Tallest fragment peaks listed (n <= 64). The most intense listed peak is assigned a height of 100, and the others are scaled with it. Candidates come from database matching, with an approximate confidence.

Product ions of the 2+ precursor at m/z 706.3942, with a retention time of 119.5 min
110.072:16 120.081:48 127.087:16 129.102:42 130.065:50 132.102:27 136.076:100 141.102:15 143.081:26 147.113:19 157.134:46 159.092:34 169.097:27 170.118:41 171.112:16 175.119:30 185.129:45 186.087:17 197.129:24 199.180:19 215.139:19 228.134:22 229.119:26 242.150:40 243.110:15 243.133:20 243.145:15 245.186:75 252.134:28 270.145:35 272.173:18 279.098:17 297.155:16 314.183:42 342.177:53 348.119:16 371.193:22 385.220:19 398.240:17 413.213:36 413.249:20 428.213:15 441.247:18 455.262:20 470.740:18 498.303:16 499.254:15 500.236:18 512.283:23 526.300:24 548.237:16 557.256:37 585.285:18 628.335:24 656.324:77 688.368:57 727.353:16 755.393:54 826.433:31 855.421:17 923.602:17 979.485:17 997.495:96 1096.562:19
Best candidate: AAVEEGVVAGGGVALI - secure, 99%
Modified residues: none; Chemical formula: C62H106N16O21; Theoretical neutral mass: 1410.7718 Da; Precursor error: +1.4 ppm; Share of listed intensity explained: 31%; Measured neutral mass: 1410.774 Da; Specificity: one end was not made by the enzyme
Ion assignments: {"132.102": "y_1", "245.186": "y_2", "143.081": "b_2", "242.150": "b_3", "371.193": "b_4", "500.236": "b_5", "557.256": "b_6", "656.324": "b_7", "755.393": "b_8", "826.433": "b_9", "997.495": "b_12", "1096.562": "b_13", "979.485": "b_12-18", "186.087": "int AGG", "228.134": "int VAG", "243.110": "int AGGG"}

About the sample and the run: For digestion, trypsin was used. Peptides were fragmented with HCD and the spectra were recorded on Q Exactive HF.